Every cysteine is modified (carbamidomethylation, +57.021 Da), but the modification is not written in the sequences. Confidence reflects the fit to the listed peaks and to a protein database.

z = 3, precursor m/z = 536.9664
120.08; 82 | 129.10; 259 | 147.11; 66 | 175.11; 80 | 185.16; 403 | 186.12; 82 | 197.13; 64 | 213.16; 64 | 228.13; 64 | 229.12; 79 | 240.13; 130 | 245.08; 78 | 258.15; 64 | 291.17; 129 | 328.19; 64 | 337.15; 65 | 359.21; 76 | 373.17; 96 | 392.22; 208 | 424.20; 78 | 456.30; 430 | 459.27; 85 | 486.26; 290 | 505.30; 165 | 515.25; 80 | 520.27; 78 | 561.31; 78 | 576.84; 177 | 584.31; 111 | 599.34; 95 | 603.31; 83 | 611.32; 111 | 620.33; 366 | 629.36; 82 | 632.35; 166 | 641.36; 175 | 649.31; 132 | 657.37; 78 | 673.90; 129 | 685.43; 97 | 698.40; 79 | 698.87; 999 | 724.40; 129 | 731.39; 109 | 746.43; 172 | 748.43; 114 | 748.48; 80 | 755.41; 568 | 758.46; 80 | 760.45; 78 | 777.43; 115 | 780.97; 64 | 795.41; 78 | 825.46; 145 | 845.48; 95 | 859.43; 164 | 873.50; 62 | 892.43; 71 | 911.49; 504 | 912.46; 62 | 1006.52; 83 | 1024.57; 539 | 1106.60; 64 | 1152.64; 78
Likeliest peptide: VIDEKIYKDLTSGK
Confidence in the match: confident
Modifications: none
Chemical formula: C72H121N17O24
Precursor mass error: +0.2 ppm
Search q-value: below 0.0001
Residues whose order the peaks leave open: S12-G13
Explained peaks: y1-H2O = 129.10; y1 = 147.11; a2 = 185.16; internal-ID = 229.12; internal-DE = 245.08; internal-EK = 258.15; y3 = 291.17; b3 = 328.19; internal-DEK = 373.17; y4 = 392.22; internal-IDEK = 486.26; y5 = 505.30; y10²⁺ = 576.84; y6 = 620.33; y11-H2O²⁺ = 632.35; y11²⁺ = 641.36; b6 = 698.40; y12²⁺ = 698.87; y7-NH3 = 731.39; y7 = 748.43; y13²⁺ = 755.41; y8 = 911.49; y9 = 1024.57

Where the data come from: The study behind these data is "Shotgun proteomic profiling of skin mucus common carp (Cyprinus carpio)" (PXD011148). Species sampled: Cyprinus carpio. Proteins were proteolysed with trypsin. Instrument for these spectra: TripleTOF 5600.